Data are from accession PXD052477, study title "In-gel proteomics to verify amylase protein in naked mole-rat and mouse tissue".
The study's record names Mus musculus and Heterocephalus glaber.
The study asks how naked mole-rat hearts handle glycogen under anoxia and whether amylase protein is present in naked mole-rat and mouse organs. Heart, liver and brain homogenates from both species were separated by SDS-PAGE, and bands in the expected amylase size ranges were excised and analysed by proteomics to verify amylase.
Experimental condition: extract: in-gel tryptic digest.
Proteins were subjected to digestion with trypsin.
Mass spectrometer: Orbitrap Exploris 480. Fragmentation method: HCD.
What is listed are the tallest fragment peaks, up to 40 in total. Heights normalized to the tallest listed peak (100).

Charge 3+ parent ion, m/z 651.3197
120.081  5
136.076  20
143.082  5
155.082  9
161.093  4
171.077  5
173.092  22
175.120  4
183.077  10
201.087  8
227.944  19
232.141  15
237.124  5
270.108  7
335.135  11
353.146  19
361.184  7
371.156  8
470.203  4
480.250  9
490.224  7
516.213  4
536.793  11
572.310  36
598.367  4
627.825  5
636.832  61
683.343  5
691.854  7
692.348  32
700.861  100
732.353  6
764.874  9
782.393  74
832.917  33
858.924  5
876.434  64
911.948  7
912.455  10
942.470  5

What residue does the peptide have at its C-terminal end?
R, that is, arginine.

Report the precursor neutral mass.
That works out to 1950.937 Da: (m/z − 1.00728) × 3.

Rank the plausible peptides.
EASTYQEALARLEEEGR
Estimated confidence: high, 99%

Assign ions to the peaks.
ion	m/z
Imm-Y	136.076
a2+	173.092
y1+	175.120
b2-H2O+	183.077
b2+	201.087
y2+	232.141
b3-H2O+	270.108
y3+	361.184
b4-H2O+	371.156
y8++	480.250
y4+	490.224
y9++	536.793
y10++	572.310
y11-H2O++	627.825
y11++	636.832
y12-H2O++	691.854
y12-NH3++	692.348
y12++	700.861
y6+	732.353
y13++	782.393
y14++	832.917
y15++	876.434
y16++	911.948
y16++ isotope	912.455
y8-NH3+	942.470

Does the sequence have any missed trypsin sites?
Yes: after R11 (1 in all).

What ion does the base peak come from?
mz=700.861; ion=y12++; description=the last 12 residues (QEALARLEEEGR), charge 2+